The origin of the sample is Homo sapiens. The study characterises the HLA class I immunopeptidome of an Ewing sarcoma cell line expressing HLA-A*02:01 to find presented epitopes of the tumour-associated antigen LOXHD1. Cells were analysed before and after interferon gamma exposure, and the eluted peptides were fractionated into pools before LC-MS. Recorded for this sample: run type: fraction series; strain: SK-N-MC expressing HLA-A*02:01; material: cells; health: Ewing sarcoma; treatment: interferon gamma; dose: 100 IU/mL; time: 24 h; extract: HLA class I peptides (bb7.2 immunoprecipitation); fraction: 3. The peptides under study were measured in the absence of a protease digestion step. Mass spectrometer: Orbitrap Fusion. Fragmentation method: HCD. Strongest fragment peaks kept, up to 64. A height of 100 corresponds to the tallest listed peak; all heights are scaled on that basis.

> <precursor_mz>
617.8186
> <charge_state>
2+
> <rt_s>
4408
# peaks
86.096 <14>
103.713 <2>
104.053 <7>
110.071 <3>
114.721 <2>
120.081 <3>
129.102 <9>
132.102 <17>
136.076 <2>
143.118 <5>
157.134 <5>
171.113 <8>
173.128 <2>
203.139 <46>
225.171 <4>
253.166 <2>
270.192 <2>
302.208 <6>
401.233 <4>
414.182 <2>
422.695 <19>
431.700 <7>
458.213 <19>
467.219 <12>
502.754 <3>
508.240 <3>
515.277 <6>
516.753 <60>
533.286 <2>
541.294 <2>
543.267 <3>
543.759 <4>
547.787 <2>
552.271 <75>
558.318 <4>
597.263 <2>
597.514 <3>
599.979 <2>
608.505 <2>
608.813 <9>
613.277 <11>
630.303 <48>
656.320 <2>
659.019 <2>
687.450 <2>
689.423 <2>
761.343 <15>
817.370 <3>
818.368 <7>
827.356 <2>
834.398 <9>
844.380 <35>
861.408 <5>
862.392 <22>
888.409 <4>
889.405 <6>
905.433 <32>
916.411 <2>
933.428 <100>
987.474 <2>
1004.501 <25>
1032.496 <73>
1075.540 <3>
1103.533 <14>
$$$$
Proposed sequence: RLMNDMTAVAL, probability 99%
Modifications: none | Mass error: +1.4 ppm | Matched intensity: 89% | Backbone bonds with an ion: 9 of 10 | Protein match: Heat shock protein 105 kDa (HSPH1, Q92598) | Residues: 169-179 | Protein's organism: Homo sapiens | Measured neutral mass: 1233.623 Da | Order not fixed by the main ion series: R1-L2
Peak identities: 86.10 = L/I immonium, 104.05 = M immonium, 132.10 = y1, 143.12 = int AV-CO, 171.11 = int AV, 203.14 = y2, 253.17 = b2-NH3, 270.19 = b2, 302.21 = y3, 401.23 = b3, 422.70 = b7-H2O(2+), 431.70 = b7(2+), 458.21 = b8-H2O(2+), 467.22 = b8(2+), 508.24 = b9-NH3(2+), 515.28 = b4, 516.75 = b9(2+), 543.27 = b10-H2O(2+), 543.76 = b10-NH3(2+), 552.27 = b10(2+), 608.81 = precursor-H2O(2+), 613.28 = b5-NH3, 630.30 = b5, 761.34 = b6, 817.37 = y8-NH3, 834.40 = y8, 844.38 = b7-H2O, 862.39 = b7, 905.43 = a8, 916.41 = b8-NH3, 933.43 = b8, 1004.50 = a9, 1032.50 = b9, 1075.54 = a10, 1103.53 = b10